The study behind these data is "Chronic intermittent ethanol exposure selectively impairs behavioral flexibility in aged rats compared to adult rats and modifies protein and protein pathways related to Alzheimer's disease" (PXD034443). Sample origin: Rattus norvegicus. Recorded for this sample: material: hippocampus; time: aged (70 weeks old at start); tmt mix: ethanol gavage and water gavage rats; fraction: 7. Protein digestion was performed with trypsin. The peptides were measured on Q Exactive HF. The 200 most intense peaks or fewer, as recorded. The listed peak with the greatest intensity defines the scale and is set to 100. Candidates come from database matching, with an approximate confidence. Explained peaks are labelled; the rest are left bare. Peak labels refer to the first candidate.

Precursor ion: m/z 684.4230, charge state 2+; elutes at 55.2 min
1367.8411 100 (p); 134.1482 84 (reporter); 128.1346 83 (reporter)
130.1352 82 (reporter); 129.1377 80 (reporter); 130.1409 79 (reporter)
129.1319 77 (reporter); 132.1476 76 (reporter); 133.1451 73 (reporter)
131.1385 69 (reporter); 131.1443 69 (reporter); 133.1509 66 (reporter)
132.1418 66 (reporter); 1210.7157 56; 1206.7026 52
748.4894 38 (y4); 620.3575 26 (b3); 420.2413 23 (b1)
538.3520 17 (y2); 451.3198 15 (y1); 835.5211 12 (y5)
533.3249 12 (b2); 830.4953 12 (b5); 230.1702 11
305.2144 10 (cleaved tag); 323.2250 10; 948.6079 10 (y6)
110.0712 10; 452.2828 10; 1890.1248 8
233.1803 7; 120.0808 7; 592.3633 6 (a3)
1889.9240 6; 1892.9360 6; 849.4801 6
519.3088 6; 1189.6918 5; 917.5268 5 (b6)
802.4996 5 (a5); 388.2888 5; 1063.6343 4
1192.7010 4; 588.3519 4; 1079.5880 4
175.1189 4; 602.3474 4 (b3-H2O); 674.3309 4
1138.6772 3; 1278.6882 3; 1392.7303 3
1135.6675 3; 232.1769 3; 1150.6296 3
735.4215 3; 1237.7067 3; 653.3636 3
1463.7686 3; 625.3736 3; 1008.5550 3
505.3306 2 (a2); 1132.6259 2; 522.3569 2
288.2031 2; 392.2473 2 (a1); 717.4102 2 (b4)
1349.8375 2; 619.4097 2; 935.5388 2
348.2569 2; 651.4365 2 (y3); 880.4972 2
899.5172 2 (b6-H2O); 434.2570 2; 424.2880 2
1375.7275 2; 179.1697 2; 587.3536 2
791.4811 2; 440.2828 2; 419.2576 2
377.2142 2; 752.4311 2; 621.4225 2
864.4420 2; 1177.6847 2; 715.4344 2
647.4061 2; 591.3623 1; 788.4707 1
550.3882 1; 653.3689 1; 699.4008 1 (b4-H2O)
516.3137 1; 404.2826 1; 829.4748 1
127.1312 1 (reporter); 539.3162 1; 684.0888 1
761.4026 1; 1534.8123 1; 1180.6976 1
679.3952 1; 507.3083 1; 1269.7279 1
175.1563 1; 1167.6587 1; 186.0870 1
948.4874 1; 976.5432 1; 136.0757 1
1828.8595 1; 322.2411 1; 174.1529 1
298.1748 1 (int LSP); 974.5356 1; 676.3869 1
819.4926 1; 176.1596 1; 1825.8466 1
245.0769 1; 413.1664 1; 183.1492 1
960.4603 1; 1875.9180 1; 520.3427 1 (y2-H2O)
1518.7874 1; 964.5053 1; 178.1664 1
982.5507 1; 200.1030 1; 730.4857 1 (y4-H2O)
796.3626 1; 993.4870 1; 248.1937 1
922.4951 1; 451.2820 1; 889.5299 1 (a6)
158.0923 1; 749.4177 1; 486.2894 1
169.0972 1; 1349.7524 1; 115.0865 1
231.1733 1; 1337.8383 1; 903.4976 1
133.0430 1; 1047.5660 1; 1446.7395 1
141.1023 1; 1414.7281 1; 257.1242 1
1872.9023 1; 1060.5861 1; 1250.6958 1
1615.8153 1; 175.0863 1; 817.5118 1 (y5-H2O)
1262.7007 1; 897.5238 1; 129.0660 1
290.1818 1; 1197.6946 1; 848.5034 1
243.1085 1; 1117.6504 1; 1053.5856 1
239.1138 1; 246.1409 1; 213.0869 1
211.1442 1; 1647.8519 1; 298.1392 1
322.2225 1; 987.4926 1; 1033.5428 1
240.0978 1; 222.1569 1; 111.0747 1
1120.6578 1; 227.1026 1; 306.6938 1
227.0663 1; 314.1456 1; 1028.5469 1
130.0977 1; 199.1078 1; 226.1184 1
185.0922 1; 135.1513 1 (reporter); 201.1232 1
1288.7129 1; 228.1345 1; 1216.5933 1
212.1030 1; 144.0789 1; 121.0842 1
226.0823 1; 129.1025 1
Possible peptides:
#1 (tmtpro)-DLSPISK(tmtpro) (99%)
Modified residues: a TMTpro tag on the N-terminus and a TMTpro tag on K7
Elemental formula: C49[13C]14H108N10[15N]4O18
Calculated monoisotopic mass: 1366.8317 Da
Precursor mass error: -0.2 ppm
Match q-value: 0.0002
Residues whose order the peaks leave open: none